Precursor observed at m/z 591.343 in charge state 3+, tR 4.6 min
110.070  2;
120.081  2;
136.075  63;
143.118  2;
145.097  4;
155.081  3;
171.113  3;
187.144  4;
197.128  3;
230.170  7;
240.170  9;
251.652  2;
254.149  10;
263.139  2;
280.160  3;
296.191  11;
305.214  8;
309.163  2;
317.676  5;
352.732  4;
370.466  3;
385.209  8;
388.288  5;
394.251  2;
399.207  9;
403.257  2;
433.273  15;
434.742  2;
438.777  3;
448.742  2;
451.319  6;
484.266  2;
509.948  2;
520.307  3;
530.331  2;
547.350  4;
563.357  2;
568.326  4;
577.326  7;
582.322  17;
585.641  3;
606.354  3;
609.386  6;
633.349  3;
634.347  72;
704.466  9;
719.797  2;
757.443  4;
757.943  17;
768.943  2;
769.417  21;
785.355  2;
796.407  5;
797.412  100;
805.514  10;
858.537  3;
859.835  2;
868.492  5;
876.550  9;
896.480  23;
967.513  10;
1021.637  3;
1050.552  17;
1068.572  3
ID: [+304.2071]-QSGGYVAT[-18.0106]IGTK[+304.2071]
Match confidence: 35%
Next best: [+304.2071]-QSGGYVATIGT[-18.0106]K[+304.2071] [20%]
Same sequence; the site is what is uncertain.
Measured neutral mass: 1771.007 Da
Annotation under the best match:
mz,ion
136.08,immonium Y
143.12,int. VA-CO
155.08,int. AT[-18.0106]
171.11,int. VA
197.13,int. T[-18.0106]I
254.15,int. VAT[-18.0106]
263.14,int. YV
296.19,y_3-H2O++
305.21,tag ion
352.73,y_4-H2O++
394.25,y_5-H2O++
403.26,y_5++
433.27,b_1
438.78,y_6++
451.32,y_1
520.31,b_2
577.33,b_3
606.35,a_4
609.39,y_3
634.35,b_4
704.47,y_4-H2O
769.42,a_5
797.41,b_5
805.51,y_5
858.54,y_6-H2O
876.55,y_6
896.48,b_6
967.51,b_7
1050.55,b_8

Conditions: The sample is from Homo sapiens. Proteins were digested with trypsin. Data were collected with HCD fragmentation on Orbitrap Astral.